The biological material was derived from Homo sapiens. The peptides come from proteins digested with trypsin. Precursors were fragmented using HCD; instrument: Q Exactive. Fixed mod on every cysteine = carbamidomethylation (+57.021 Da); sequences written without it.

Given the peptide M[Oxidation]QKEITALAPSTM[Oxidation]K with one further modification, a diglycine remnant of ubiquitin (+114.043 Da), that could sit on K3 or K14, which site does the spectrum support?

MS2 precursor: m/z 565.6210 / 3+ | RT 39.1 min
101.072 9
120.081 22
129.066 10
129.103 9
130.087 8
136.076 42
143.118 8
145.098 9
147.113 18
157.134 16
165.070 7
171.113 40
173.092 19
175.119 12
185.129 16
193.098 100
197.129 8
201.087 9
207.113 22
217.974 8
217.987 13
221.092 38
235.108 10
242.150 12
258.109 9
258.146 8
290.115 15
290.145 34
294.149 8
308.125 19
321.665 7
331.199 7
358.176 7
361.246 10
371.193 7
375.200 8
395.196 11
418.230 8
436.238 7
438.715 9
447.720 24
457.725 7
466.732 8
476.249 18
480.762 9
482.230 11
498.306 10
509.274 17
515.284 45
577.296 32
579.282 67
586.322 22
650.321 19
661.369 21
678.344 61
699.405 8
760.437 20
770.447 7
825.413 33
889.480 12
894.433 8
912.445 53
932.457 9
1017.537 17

Site = K3; peptide = M[Oxidation]QK[GG]EITALAPSTM[Oxidation]K. The evidence from y(5)²⁺ at 290.145, y(5) at 579.282 and y(6) at 650.321 fits K3 and not K14.

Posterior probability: 99%
Fragment ions: 101.072 immonium Q, 129.103 y(1)-H2O, 130.087 y(1)-NH3, 147.113 y(1), 258.146 y(5)-CH4SO²⁺, 290.145 y(5)²⁺, 294.149 y(2), 331.199 y(3)-CH4SO, 395.196 y(3), 418.230 y(4)-CH4SO, 457.725 b(7)-H2O²⁺, 466.732 b(7)²⁺, 482.230 y(4), 515.284 y(5)-CH4SO, 579.282 y(5), 586.322 y(6)-CH4SO, 650.321 y(6), 699.405 y(7)-CH4SO, 770.447 y(8)-CH4SO, 932.457 b(7)
Looks chimeric with: LGAEVYHTLK, 2+, precursor 565.81. Ions: 171.113 b(2), 242.150 b(3), 361.246 y(3), 371.193 b(4), 498.306 y(4), 661.369 y(5), 760.437 y(6), 889.480 y(7), 1017.537 y(9)